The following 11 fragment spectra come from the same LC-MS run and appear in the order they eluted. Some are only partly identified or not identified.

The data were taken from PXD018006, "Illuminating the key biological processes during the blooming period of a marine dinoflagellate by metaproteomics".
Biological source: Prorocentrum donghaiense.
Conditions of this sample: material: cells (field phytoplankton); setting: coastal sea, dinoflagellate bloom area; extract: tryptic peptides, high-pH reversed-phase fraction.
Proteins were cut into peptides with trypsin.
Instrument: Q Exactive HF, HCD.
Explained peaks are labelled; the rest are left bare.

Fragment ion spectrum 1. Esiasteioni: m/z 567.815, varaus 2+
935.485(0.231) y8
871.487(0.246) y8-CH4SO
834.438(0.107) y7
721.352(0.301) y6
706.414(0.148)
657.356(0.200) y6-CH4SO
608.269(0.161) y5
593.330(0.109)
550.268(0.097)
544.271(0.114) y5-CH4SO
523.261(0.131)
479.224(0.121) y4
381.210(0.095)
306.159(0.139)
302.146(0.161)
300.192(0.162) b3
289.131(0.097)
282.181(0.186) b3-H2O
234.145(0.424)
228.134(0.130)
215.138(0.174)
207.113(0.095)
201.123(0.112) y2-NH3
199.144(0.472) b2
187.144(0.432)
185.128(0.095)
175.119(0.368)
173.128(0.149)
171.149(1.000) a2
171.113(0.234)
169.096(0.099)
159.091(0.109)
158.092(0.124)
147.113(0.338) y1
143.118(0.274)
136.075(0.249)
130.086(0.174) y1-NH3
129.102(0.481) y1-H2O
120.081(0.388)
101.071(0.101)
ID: VVTLLENM[Oxidation]AK isolated at M+1
ID confidence: very high
Close rivals: -
Formula: C49H88N12O16S
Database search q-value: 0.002
Neutral mass: 1133.615 Da (M+1 peak)

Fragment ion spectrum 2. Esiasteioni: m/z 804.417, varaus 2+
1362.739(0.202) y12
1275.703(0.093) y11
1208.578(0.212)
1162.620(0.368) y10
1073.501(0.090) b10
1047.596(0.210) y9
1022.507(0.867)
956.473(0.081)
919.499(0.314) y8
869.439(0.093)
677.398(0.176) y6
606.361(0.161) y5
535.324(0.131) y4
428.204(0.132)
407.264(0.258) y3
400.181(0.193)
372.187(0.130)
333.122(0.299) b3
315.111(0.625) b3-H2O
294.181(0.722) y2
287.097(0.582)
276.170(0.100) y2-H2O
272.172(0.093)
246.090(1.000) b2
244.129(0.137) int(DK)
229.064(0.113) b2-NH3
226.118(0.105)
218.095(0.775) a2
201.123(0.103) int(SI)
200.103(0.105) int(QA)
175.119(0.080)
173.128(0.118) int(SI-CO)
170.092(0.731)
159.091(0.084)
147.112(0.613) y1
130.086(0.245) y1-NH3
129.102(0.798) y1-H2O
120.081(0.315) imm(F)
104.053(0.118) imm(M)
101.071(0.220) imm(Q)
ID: NMSIDKNQAAQLFK
ID confidence: very high
Close rivals: -
Formula: C69H114N20O22S
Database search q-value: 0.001
Neutral mass: 1606.819 Da

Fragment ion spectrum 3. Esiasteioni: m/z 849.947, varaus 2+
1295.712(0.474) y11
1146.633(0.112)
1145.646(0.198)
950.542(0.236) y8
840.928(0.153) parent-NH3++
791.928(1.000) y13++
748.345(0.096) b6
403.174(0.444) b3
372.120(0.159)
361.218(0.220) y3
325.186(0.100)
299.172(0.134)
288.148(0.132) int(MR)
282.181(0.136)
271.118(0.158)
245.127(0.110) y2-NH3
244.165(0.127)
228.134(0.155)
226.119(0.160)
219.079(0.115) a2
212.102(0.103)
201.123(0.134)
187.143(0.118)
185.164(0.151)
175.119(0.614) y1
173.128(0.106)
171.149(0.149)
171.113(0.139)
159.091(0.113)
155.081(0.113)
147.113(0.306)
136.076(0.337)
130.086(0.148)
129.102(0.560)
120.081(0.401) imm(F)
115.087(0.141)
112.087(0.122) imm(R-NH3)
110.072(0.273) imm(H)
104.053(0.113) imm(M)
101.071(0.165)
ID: DMRPTFPHLLEVSR isolated at M+1
ID confidence: moderate
Close rivals: -
Neutral mass: 1697.879 Da (M+1 peak)

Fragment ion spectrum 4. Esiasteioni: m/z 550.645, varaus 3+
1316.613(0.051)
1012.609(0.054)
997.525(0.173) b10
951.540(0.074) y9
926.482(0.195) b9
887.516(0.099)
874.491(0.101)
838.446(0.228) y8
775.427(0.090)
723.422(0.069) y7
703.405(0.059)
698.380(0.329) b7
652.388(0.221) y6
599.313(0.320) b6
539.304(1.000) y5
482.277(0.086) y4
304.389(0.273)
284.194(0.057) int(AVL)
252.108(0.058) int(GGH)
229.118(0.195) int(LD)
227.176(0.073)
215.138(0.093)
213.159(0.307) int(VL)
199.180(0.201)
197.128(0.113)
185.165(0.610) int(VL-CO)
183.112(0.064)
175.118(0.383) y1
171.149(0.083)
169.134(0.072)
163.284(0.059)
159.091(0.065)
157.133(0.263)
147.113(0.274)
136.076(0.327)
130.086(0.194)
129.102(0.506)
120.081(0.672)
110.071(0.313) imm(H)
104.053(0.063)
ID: KGVDQAVLDAIGGHIR isolated at M+1
ID confidence: very high
Close rivals: -
Formula: C71H121N23O22
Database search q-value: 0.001
Neutral mass: 1648.913 Da (M+1 peak)

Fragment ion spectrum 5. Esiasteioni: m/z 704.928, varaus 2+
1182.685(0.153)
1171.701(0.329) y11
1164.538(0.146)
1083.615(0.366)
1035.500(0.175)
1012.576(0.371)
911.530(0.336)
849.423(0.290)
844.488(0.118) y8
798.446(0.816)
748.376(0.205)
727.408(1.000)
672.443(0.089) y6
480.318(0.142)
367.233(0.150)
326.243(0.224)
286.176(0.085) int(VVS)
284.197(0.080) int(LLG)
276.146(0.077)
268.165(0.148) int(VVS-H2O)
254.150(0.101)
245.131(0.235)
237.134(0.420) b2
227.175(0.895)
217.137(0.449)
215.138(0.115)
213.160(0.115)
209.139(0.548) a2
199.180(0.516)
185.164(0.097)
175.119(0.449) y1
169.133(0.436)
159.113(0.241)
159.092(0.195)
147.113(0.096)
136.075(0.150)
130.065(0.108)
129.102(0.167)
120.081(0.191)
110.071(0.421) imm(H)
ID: HVTLLGDVLVVSR isolated at M+1
ID confidence: low
Close rivals: AVLPARARSAAVAR (very low)
Another sequence also explains some of the peaks.
Neutral mass: 1407.841 Da (M+1 peak)

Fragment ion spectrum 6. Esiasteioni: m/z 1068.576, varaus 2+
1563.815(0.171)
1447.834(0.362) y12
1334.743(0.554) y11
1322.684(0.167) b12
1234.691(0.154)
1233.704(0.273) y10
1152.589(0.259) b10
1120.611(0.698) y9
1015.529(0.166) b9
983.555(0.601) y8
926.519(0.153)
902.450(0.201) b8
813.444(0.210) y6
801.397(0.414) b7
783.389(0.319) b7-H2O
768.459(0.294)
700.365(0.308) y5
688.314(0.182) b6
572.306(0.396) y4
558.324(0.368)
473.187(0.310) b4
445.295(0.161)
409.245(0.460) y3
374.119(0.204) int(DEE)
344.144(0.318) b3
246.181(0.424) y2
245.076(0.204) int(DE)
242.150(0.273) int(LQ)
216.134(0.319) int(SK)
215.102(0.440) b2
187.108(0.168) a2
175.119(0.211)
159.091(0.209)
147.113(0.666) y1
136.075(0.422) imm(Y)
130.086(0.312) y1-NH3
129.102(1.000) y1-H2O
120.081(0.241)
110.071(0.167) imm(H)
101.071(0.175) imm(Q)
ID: VDEESKLTLHGLLQYYVK isolated at M+1
ID confidence: very high
Close rivals: -
Formula: C98H155N23O30
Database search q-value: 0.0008
Neutral mass: 2135.137 Da (M+1 peak)

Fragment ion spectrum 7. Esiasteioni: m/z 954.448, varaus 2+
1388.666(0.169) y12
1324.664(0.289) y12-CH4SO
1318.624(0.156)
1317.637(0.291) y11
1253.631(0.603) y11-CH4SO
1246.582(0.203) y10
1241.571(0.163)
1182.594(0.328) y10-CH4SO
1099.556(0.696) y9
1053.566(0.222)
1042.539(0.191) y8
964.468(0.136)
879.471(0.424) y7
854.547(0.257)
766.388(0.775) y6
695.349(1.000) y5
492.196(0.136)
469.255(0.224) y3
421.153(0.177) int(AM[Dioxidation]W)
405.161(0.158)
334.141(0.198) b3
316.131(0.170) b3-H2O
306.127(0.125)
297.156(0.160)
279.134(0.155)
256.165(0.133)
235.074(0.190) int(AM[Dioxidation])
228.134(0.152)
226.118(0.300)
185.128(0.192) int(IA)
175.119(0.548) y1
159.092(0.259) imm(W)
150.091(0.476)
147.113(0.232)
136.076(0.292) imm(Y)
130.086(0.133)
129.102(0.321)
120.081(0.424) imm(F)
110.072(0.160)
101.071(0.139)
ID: VAM[Dioxidation]WAAM[Oxidation]GYIAPEFFR
ID confidence: high
Close rivals: -
Formula: C89H126N20O23S2
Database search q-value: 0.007
Neutral mass: 1906.881 Da

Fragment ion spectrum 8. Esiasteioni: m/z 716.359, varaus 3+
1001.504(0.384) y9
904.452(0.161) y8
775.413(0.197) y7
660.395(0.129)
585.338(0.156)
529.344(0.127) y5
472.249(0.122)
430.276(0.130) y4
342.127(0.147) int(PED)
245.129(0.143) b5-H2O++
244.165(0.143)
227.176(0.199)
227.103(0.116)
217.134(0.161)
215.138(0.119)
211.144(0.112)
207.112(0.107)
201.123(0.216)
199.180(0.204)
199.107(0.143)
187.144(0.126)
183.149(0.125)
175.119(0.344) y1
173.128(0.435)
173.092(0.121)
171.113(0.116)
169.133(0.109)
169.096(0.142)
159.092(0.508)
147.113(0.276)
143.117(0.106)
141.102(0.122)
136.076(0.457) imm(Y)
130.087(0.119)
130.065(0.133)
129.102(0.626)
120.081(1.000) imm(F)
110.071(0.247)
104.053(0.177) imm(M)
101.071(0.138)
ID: TKGYGFVSFSAPEDMVAALR isolated at M+1
ID confidence: high
Close rivals: -
Formula: C97H148N24O29S
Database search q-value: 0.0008
Neutral mass: 2146.055 Da (M+1 peak)

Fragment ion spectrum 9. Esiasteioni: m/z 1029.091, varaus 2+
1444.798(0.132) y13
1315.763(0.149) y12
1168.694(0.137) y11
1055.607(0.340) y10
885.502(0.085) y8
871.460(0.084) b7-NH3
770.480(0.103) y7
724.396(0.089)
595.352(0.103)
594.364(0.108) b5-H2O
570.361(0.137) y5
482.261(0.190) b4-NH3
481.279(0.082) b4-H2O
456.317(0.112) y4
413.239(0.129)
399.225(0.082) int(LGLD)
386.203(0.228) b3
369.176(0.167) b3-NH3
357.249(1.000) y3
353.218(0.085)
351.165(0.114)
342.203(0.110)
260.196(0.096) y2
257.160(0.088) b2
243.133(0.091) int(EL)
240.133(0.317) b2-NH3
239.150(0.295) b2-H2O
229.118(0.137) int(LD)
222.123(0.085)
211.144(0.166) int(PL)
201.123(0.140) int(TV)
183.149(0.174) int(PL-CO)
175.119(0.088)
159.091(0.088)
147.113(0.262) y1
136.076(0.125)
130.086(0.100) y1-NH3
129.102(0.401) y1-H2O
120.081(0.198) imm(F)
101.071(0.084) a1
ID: QKELLEFLGLDTVNVPLK isolated at M+1
ID confidence: very high
Close rivals: -
Formula: C95H158N22O28
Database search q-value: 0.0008
Neutral mass: 2056.167 Da (M+1 peak)

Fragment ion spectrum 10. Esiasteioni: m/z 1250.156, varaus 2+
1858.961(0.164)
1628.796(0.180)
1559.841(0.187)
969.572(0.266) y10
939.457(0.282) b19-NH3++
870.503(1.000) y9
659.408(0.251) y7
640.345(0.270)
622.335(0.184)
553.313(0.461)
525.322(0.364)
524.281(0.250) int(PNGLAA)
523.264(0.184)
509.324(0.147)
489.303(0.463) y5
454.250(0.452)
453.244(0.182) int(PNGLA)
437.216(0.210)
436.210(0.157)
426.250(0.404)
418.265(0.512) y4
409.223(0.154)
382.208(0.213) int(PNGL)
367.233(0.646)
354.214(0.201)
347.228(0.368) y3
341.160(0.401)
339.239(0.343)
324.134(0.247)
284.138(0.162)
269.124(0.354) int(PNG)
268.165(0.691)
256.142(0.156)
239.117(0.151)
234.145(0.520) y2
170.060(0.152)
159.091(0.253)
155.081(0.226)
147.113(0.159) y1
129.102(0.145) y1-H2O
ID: FGGYLSPSAGLKFSDVPNGLAALSK isolated at M+3
ID confidence: high
Close rivals: -
Formula: C115H178N28O34
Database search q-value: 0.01
Neutral mass: 2498.297 Da (M+3 peak)

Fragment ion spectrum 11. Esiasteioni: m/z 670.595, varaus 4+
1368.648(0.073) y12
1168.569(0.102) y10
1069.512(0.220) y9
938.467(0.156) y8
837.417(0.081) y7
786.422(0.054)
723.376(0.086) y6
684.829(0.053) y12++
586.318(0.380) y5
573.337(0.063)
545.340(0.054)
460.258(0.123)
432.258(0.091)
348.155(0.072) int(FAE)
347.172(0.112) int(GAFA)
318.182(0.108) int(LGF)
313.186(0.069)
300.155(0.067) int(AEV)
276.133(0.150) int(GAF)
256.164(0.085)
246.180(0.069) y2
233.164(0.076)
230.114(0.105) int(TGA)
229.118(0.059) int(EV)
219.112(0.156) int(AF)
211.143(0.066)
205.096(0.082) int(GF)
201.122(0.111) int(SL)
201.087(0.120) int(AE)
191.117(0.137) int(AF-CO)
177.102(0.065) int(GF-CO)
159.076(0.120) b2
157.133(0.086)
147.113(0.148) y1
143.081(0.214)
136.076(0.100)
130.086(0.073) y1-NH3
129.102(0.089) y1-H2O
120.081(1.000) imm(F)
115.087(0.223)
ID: ASLGFISGSLTGAFAEVMTNHPDQVK isolated at M+2
ID confidence: low
Close rivals: AALGFISGSLTGAFAEVM[Oxidation]TNHPDQVK isolated at M+2 (very low)
Another sequence also explains some of the peaks.
Neutral mass: 2678.351 Da (M+2 peak)